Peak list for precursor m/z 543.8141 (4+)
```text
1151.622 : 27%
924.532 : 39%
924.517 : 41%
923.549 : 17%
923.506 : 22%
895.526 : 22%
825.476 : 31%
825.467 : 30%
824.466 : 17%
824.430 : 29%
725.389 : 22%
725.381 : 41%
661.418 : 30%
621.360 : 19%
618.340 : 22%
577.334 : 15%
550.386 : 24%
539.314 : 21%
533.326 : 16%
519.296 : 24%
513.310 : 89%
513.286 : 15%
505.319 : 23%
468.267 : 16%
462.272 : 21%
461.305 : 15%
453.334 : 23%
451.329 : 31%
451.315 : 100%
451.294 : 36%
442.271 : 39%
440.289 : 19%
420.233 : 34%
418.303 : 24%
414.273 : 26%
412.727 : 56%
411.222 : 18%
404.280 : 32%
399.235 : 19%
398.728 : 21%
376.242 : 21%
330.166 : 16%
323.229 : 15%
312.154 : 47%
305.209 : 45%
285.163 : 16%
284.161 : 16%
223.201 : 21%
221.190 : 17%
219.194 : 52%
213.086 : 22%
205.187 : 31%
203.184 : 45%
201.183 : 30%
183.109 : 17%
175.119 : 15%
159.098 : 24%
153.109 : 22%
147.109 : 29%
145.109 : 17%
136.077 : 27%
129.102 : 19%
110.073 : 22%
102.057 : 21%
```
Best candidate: [+304.2054]-HAPDVVLDTLEQVK[+304.2054] - very high
Monoisotopic mass: 2171.2411 Da
Precursor error: -6.4 ppm
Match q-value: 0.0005
From protein: SLIT-ROBO Rho GTPase activating protein 1 (SRGAP1, A0ABI7XCE2)
Protein positions: 984-997
Organism: Felis catus
Precursor neutral mass: 2171.227 Da
Annotation: 110.073 imm H; 312.154 internal PDV; 330.166 internal LDT; 411.222 internal PDVV; 412.727 b5++; 414.273 a1; 442.271 b1; 451.315 y1; 462.272 b6++; 513.310 b2; 539.314 parent-H2O++++; 550.386 y2; 661.418 y3-NH3; 725.389 b4; 824.466 b5; 1151.622 b8

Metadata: The sample was taken from Felis catus. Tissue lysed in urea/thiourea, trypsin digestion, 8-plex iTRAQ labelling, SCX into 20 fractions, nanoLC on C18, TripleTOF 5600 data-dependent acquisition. The protease here was trypsin. MS instrument: TripleTOF 5600.